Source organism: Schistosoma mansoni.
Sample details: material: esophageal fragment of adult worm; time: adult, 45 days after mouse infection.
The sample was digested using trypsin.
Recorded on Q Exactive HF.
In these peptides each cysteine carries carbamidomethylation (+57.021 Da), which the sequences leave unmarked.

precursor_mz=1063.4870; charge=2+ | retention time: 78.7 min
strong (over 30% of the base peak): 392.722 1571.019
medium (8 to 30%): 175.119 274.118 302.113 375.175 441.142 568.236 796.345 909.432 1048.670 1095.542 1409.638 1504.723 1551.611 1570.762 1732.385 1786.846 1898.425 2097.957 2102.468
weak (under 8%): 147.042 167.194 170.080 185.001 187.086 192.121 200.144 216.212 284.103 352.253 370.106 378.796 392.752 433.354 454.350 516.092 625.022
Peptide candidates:
  DWLSNTNEASVLLDDYDR (prob. 90%)
Mods: none | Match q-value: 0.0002 | Source protein: Eukaryotic translation initiation factor 2c,putative (A0A5K4EIZ2) | Protein positions: 893-910 | Organism: Schistosoma mansoni | Observed mass: 2124.959 Da | Residues whose order the peaks leave open: D1-W2, L3-V11, L13-D14, D15-D17
Marked peaks: b2 at 302.11, y7 at 909.43, y4 at 568.24, y6 at 796.35, a2 at 274.12, y1 at 175.12, b2-H2O at 284.10